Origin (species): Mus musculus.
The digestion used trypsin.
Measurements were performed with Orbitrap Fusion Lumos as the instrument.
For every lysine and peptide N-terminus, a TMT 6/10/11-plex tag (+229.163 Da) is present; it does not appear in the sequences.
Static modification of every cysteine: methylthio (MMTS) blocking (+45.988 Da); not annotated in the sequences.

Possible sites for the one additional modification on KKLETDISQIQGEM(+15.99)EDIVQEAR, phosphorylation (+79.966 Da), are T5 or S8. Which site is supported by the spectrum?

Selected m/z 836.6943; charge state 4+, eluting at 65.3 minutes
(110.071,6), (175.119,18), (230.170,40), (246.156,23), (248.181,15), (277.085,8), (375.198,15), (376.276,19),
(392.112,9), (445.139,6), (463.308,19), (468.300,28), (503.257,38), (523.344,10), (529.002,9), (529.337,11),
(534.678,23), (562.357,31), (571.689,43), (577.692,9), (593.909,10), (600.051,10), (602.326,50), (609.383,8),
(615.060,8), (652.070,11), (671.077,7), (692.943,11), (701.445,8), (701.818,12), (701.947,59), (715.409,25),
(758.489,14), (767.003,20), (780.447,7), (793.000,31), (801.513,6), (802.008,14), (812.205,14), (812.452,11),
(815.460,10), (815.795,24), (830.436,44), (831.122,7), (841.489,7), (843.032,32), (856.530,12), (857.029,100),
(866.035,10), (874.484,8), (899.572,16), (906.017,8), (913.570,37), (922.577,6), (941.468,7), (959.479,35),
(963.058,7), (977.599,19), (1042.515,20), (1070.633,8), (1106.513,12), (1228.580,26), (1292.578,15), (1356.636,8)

S8 accounts for b6+++ at 468.300, b6++ at 701.947 and b7++ at 758.489, which T5 cannot do. With the modification at S8, the peptide reads KKLETDIS(+79.97)QIQGEM(+15.99)EDIVQEAR.

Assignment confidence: 0.98
Ion assignments: 175.12 -> y1, 230.17 -> whole tag, 246.16 -> y2, 277.09 -> int(EM(+15.99)), 375.20 -> y3, 392.11 -> int(M(+15.99)ED), 468.30 -> b6+++, 503.26 -> y4, 593.91 -> b4++, 602.33 -> y5, 692.94 -> b6-H2O++, 701.82 -> y12-H2O++, 701.95 -> b6++, 715.41 -> y6, 758.49 -> b7++, 793.00 -> b8-H3PO4++, 830.44 -> y7, 857.03 -> b9-H3PO4++, 906.02 -> b9++, 913.57 -> b10-H3PO4++, 941.47 -> y8-H2O, 959.48 -> y8, 977.60 -> b11-H3PO4++, 1042.52 -> y9-CH4SO, 1070.63 -> b13-H3PO4++, 1106.51 -> y9, 1228.58 -> y11-CH4SO, 1292.58 -> y11, 1356.64 -> y12-CH4SO